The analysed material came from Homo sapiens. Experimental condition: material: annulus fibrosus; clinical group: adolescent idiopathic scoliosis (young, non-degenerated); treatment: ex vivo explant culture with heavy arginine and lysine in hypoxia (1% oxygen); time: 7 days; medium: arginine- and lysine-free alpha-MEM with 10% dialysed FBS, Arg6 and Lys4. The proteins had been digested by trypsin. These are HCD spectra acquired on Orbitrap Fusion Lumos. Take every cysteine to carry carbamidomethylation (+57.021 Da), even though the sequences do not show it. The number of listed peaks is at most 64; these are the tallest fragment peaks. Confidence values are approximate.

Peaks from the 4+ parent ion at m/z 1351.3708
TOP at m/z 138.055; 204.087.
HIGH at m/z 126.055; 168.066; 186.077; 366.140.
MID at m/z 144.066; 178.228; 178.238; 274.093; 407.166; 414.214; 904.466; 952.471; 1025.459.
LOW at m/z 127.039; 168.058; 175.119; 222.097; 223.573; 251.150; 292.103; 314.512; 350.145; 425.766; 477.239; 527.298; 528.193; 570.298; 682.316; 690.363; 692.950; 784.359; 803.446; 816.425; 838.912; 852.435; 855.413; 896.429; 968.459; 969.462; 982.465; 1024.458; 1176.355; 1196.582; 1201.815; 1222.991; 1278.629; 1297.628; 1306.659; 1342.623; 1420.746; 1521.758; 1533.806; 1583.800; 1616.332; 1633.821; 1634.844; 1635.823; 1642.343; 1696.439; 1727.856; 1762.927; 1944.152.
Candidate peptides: unassigned